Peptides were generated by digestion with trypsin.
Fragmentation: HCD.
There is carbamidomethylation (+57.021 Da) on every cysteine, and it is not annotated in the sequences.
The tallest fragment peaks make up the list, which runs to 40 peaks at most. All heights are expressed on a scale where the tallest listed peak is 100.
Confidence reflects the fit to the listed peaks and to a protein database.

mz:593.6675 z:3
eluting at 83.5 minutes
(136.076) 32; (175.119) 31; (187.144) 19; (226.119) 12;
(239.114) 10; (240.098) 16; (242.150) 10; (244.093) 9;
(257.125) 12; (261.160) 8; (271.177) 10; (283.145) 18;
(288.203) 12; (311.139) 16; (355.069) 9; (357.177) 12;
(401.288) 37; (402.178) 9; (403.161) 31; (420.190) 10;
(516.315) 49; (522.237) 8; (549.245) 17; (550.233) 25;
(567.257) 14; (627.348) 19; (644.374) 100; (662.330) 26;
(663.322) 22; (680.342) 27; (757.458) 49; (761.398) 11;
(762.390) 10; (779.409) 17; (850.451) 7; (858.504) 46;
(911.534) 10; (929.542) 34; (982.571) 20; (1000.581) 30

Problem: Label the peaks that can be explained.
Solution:
y5 644.374
y6 757.458
y4 516.315
y7 858.504
y3 401.288
y8 929.542
imm(Y) 136.076
b3-NH3 403.161
y1 175.119
y9 1000.581
b5 680.342
b5-H2O 662.330
b4-NH3 550.233
y9-H2O 982.571
y5-NH3 627.348
YF-CO internal 283.145
b4-H2O 549.245
b6 779.409
YF internal 311.139
b2-NH3 240.098
b4 567.257
LQD internal 357.177
b2 257.125
y2 288.203
b6-H2O 761.398
y2-NH3 271.177
LQ internal 242.150
b2-H2O 239.114
y8-H2O 911.534
b3 420.190
b6-NH3 762.390
b3-H2O 402.178
QD internal 244.093
FL internal 261.160
b7 850.451

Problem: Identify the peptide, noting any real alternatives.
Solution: QQYFLVAATLQDIIR - 0.99

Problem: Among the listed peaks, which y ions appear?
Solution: y1, y2, y3, y4, y5, y6, y7, y8 and y9.

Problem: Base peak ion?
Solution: m/z 644.374 represents y5, namely the last 5 residues (QDIIR), charge 1+.

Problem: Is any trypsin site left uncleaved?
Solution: There are none.